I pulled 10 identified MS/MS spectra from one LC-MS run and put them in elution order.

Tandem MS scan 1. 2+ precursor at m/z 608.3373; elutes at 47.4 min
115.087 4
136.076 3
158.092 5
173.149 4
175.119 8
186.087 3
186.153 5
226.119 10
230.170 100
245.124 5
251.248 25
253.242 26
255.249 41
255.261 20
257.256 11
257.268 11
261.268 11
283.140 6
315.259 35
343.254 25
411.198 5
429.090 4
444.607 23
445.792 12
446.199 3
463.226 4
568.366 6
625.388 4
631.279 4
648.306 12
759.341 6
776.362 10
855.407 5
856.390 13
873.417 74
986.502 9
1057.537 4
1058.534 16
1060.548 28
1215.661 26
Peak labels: {"175.119": "y1", "463.226": "y5", "648.306": "y7", "776.362": "y8", "873.417": "y9", "343.254": "b1", "568.366": "b3", "625.388": "b4", "158.092": "y1-NH3", "245.124": "y2-NH3", "446.199": "y5-NH3", "631.279": "y7-NH3", "759.341": "y8-NH3", "855.407": "y9-H2O", "856.390": "y9-NH3", "315.259": "a1", "1215.661": "prec", "283.140": "int PQG", "411.198": "int PQGQ", "230.170": "intact tag"}
Putative IDs:
1) (tmt)-LPQGQGGSSR (prob. 0.99)
PTMs: a TMT 6/10/11-plex tag on the N-terminus | Explained intensity: 57% | Residues the ladder does not order: G6-S9

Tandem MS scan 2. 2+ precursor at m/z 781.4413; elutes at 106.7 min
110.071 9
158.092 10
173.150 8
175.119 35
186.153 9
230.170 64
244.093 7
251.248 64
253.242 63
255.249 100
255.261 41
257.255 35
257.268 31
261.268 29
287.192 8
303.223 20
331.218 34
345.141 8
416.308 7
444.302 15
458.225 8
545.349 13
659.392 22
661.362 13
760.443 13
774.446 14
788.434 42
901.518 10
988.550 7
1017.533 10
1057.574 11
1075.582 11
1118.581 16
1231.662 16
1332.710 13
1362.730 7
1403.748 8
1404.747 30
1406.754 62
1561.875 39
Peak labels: {"175.119": "y1", "661.362": "y6", "774.446": "y7", "1017.533": "y9", "1118.581": "y10", "1231.662": "y11", "331.218": "b1", "444.302": "b2", "545.349": "b3", "659.392": "b4", "788.434": "b5", "901.518": "b6", "988.550": "b7", "1075.582": "b8", "158.092": "y1-NH3", "1057.574": "b8-H2O", "303.223": "a1", "416.308": "a2", "760.443": "a5", "1561.875": "prec", "345.141": "int TNE", "458.225": "int LTNE", "230.170": "intact tag"}
Putative IDs:
1) (tmt)-TLTNEISSLQAR (prob. 0.99)
PTMs: a TMT 6/10/11-plex tag on the N-terminus | Explained intensity: 45% | Residues the ladder does not order: L9-A11

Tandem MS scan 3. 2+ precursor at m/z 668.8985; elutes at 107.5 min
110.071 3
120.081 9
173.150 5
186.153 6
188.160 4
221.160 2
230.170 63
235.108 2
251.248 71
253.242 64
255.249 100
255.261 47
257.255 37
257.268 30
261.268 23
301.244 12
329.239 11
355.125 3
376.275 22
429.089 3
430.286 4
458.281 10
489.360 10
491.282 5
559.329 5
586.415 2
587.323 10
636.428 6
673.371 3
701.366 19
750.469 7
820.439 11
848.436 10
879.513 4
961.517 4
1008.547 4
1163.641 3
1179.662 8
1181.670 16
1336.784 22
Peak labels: {"376.275": "y1", "489.360": "y2", "636.428": "y3", "750.469": "y4", "879.513": "y5", "1008.547": "y6", "329.239": "b1", "458.281": "b2", "587.323": "b3", "701.366": "b4", "848.436": "b5", "961.517": "b6", "301.244": "a1", "430.286": "a2", "559.329": "a3", "673.371": "a4", "820.439": "a5", "1336.784": "prec", "120.081": "immonium F", "230.170": "intact tag"}
Putative IDs:
1) (tmt)-VEENFLK(tmt) (prob. 0.99)
PTMs: a TMT 6/10/11-plex tag on the N-terminus and a TMT 6/10/11-plex tag on K7 | Explained intensity: 36% | Residues the ladder does not order: none

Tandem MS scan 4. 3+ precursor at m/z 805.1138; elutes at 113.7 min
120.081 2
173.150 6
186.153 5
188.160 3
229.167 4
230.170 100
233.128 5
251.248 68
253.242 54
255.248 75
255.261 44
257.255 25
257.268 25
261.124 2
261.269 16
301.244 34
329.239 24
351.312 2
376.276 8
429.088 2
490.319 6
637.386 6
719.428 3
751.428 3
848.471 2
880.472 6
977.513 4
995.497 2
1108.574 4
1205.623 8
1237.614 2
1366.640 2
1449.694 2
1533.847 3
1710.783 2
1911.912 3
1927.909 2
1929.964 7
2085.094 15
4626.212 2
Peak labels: {"376.276": "y1", "490.319": "y2", "637.386": "y3", "751.428": "y4", "880.472": "y5", "995.497": "y6", "1108.574": "y7", "1237.614": "y8", "2085.094": "y13", "329.239": "b1", "1533.847": "b9", "301.244": "a1", "120.081": "immonium F", "230.170": "intact tag"}
Putative IDs:
1) (tmt)-VPYTK(tmt)EELDENFNK(tmt) (prob. 0.99)
PTMs: a TMT 6/10/11-plex tag on the N-terminus, a TMT 6/10/11-plex tag on K5 and a TMT 6/10/11-plex tag on K14 | Explained intensity: 37% | Residues the ladder does not order: P2-E6

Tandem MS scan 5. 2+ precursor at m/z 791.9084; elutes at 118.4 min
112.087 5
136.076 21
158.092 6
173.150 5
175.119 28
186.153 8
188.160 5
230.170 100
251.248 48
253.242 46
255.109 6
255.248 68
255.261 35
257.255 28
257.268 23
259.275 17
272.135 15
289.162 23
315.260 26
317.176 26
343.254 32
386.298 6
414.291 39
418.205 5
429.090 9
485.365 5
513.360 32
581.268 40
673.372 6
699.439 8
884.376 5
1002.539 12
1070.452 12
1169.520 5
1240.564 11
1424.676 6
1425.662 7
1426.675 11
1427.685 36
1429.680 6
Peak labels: {"175.119": "y1", "289.162": "y2", "418.205": "y3", "581.268": "y4", "884.376": "y7", "1070.452": "y8", "1169.520": "y9", "1240.564": "y10", "343.254": "b1", "414.291": "b2", "513.360": "b3", "699.439": "b4", "1002.539": "b7", "158.092": "y1-NH3", "272.135": "y2-NH3", "315.260": "a1", "386.298": "a2", "485.365": "a3", "112.087": "immonium R-NH3", "136.076": "immonium Y", "230.170": "intact tag"}
Putative IDs:
1) (tmt)-IAVWTSDYENR (prob. 0.99)
PTMs: a TMT 6/10/11-plex tag on the N-terminus | Explained intensity: 52% | Residues the ladder does not order: T5-D7

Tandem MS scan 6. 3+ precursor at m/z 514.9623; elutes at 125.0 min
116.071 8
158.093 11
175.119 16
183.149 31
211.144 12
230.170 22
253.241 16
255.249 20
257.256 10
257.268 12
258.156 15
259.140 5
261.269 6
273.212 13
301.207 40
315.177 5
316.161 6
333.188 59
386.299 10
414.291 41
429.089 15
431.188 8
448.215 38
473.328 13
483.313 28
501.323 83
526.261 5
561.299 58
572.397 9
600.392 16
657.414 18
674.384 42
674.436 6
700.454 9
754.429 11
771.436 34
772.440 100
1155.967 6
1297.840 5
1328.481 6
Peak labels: {"175.119": "y1", "333.188": "y3", "448.215": "y4", "561.299": "y5", "674.384": "y6", "771.436": "y7", "301.207": "b1", "414.291": "b2", "501.323": "b3", "600.392": "b4", "657.414": "b5", "772.440": "b6", "158.093": "y1-NH3", "258.156": "y2-H2O", "259.140": "y2-NH3", "315.177": "y3-H2O", "316.161": "y3-NH3", "431.188": "y4-NH3", "483.313": "b3-H2O", "754.429": "b6-H2O", "273.212": "a1", "386.299": "a2", "473.328": "a3", "572.397": "a4", "183.149": "int PL-CO", "211.144": "int PL", "230.170": "intact tag"}
Putative IDs:
1) (tmt)-AISVGDPLLDGTR (prob. 0.99)
PTMs: a TMT 6/10/11-plex tag on the N-terminus | Explained intensity: 86% | Residues the ladder does not order: G11-T12

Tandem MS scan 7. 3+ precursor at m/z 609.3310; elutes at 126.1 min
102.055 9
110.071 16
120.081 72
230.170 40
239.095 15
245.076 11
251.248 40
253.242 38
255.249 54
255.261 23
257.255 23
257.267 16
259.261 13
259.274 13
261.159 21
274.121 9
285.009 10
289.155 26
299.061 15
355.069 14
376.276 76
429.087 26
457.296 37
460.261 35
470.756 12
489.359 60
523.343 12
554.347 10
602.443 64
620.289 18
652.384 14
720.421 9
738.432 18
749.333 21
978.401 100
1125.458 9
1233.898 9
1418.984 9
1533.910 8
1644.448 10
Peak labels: {"376.276": "y1", "489.359": "y2", "602.443": "y3", "460.261": "b2", "620.289": "b3", "749.333": "b4", "978.401": "b6", "102.055": "immonium E", "120.081": "immonium F", "230.170": "intact tag"}
Putative IDs:
1) (tmt)-TEC(cam)ENDFVLIK(tmt) (prob. 0.99)
PTMs: a TMT 6/10/11-plex tag on the N-terminus, carbamidomethylation on C3 and a TMT 6/10/11-plex tag on K11 | Explained intensity: 48% | Residues the ladder does not order: T1-E2, N5-D6, F7-V8

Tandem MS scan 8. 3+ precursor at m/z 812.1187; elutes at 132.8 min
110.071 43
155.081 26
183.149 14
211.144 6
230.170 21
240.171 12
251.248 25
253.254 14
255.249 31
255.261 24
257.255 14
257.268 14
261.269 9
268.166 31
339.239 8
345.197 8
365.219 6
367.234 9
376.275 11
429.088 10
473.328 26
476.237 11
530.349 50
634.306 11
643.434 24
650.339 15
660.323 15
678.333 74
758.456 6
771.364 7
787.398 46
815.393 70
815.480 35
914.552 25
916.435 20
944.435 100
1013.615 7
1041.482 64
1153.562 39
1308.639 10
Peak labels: {"376.275": "y1", "473.328": "y2", "530.349": "y3", "643.434": "y4", "758.456": "y5", "815.480": "y6", "914.552": "y7", "1013.615": "y8", "345.197": "b1", "476.237": "b2", "678.333": "b4", "815.393": "b5", "944.435": "b6", "1041.482": "b7", "1308.639": "b10", "660.323": "b4-H2O", "650.339": "a4", "787.398": "a5", "916.435": "a6", "155.081": "int PG", "183.149": "int PL-CO", "211.144": "int PL", "268.166": "int LPG", "365.219": "int PLPG", "367.234": "int PGIV", "110.071": "immonium H", "230.170": "intact tag"}
Putative IDs:
1) (tmt)-DMTTHEPLPGIVVGDIGPK(tmt) (prob. 0.99)
PTMs: a TMT 6/10/11-plex tag on the N-terminus and a TMT 6/10/11-plex tag on K19 | Explained intensity: 78% | Residues the ladder does not order: L8-G10

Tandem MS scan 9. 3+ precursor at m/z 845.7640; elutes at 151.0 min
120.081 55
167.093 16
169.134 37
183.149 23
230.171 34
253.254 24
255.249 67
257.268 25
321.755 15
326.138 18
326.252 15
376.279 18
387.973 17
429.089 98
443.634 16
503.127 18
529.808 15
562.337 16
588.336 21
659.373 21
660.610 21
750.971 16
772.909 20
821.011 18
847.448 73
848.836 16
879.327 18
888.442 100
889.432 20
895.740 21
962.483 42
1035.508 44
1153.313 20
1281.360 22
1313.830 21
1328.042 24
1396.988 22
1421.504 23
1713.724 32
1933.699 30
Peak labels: {"962.483": "y9", "588.336": "b3", "659.373": "b4", "888.442": "b6", "1035.508": "b7", "120.081": "immonium F", "230.171": "intact tag"}
Putative IDs:
1) (tmt)-WATANDFPVENVVNDGSTTLR (prob. 0.90)
PTMs: a TMT 6/10/11-plex tag on the N-terminus | Explained intensity: 27% | Residues the ladder does not order: W1-T3, N5-D6, P8-V12, V13-R21

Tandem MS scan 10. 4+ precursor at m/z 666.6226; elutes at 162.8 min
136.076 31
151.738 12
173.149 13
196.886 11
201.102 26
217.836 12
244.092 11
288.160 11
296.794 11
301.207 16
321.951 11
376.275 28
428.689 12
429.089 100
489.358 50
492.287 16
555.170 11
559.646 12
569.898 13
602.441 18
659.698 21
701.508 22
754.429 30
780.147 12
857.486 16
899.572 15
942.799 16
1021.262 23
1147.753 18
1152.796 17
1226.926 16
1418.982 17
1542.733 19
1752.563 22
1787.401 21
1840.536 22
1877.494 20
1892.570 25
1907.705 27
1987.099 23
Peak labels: {"376.275": "y1", "489.358": "y2", "602.441": "y3", "701.508": "y4", "301.207": "b1", "754.429": "b5", "136.076": "immonium Y"}
Putative IDs:
1) (tmt)-APLQDYSSVDSGLGDEVVLIK(tmt) (prob. 0.90)
PTMs: a TMT 6/10/11-plex tag on the N-terminus and a TMT 6/10/11-plex tag on K21 | Explained intensity: 24% | Residues the ladder does not order: P2-D5, Y6-V17

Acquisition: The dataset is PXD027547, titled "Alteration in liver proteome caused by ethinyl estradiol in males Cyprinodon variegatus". The sample material stems from Cyprinodon variegatus. Experimental condition: run type: fraction series; material: liver; sex: male; TMT mix: 5 ethinyl estradiol 100 ng/L pools and 5 solvent control (DMSO) pools; time: 7 days exposure. The peptides result from digestion with trypsin. Mass spectrometer used: LTQ Orbitrap Elite.